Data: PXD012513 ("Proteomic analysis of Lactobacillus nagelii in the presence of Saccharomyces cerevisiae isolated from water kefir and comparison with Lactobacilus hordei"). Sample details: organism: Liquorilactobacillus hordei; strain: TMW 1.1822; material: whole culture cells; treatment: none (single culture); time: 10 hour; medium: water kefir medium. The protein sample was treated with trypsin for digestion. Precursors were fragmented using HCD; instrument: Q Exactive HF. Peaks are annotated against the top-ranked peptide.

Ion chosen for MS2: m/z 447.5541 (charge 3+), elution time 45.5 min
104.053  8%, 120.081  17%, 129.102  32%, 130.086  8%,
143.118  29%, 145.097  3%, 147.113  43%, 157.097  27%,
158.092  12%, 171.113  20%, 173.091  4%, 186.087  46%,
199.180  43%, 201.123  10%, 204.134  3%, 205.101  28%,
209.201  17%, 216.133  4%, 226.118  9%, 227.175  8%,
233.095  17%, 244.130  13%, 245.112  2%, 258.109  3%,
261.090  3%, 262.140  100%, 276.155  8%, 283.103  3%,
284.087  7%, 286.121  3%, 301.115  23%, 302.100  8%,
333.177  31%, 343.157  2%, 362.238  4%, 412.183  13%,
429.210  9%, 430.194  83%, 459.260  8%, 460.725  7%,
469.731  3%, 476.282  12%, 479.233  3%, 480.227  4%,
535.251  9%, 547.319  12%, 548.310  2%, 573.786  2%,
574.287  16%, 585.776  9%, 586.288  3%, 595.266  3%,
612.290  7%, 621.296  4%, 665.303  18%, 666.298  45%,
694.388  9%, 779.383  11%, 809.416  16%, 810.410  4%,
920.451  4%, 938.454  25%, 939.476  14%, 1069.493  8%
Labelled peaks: 147.113 [y1+], 129.102 [y1-H2O+], 143.118 [a2+], 938.454 [y8+], 171.113 [b2+], 120.081 [imm F], 809.416 [y7+], 547.319 [y5+], 476.282 [y4+], 585.776 [y10++], 535.251 [y9++], 694.388 [y6+], 459.260 [y4-NH3+], 104.053 [imm M], 1069.493 [y9+], 130.086 [y1-NH3+], 612.290 [y11-H2O++], 460.725 [y8-H2O++], 920.451 [y8-H2O+], 621.296 [y11++], 362.238 [y3+], 469.731 [y8++]
Proposed peptides:
- VATMEDFANSKK (0.99)
Mods: none
Chemical formula: C57H93N15O20S
Monoisotopic mass: 1339.6442 Da
Error: -2.8 ppm
Share of listed intensity explained: 31%
Bond coverage: 10 of 11
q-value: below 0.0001
Protein match: Phosphoglucomutase (BSQ49_03095, A0A3Q8C8Z5)
Neutral mass: 1339.640 Da
Stretches of unproven order: S10-K11